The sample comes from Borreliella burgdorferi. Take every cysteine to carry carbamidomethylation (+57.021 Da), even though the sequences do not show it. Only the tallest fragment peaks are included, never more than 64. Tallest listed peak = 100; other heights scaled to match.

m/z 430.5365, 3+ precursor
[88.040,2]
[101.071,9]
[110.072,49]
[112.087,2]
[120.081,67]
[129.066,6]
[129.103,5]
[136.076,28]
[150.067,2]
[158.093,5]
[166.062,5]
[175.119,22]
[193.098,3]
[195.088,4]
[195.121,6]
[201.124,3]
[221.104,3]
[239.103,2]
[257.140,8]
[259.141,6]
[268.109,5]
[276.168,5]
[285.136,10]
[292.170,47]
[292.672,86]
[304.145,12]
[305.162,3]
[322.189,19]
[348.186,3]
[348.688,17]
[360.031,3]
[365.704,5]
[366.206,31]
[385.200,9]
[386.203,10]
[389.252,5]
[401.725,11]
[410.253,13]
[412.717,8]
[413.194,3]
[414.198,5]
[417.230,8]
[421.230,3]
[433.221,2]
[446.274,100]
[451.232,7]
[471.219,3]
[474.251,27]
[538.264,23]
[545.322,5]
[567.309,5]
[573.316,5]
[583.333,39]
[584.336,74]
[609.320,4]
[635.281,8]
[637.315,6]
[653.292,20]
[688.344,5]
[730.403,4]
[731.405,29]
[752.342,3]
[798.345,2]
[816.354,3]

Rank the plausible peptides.
RM[Oxidation]LGYDSEFR
Confidence: 99%

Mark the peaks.
Imm-D: 88.04
Imm-R-NH3: 112.09
Imm-F: 120.08
Imm-Y: 136.08
y1-NH3: 158.09
y1: 175.12
b2: 304.15
y2-NH3: 305.16
y2: 322.19
b4-CH4SO: 410.25
b3: 417.23
y3-H2O: 433.22
y3: 451.23
b4: 474.25
y4: 538.26
b5-CH4SO: 573.32
a5: 609.32
y5-H2O: 635.28
b5: 637.32
y5: 653.29
b6-CH4SO: 688.34
b6: 752.34
y6-H2O: 798.35
y6: 816.35

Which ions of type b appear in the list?
b2, b3, b4, b5 and b6.